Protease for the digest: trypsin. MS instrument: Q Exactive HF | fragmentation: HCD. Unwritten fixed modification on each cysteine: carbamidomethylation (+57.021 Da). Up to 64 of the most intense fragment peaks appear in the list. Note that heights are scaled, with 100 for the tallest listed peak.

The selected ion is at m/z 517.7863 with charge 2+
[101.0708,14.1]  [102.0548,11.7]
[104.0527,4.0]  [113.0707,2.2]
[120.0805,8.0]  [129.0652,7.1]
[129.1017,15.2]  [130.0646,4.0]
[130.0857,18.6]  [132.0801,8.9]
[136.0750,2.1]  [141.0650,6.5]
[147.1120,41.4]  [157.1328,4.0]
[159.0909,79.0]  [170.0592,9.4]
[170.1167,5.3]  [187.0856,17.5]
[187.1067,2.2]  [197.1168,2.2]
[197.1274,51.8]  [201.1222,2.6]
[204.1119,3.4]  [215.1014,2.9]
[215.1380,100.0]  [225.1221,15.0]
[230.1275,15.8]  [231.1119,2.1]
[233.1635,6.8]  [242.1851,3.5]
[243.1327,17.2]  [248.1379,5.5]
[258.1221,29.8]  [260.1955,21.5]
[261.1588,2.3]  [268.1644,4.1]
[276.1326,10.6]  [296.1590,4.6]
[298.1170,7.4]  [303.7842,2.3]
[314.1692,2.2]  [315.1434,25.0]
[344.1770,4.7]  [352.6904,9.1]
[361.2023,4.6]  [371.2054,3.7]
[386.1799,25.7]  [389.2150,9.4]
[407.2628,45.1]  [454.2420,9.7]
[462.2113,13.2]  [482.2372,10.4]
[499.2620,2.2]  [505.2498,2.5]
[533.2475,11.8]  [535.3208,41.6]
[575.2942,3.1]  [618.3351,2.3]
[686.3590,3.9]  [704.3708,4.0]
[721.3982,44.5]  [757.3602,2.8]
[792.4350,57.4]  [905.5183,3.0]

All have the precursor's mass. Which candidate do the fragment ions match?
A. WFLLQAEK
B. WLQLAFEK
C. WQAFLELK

WQAFLELK (C).

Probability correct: 98%
Interpreted peaks: immonium W at 159.0909, y1 at 147.1120, b3 at 386.1799, b2 at 315.1434, y2 at 260.1955, y1-NH3 at 130.0857, y1-H2O at 129.1017, immonium Q at 101.0708, b4 at 533.2475, immonium E at 102.0548, immonium F at 120.0805, b2-NH3 at 298.1170, y2-H2O at 242.1851, b6-H2O at 757.3602, a4 at 505.2498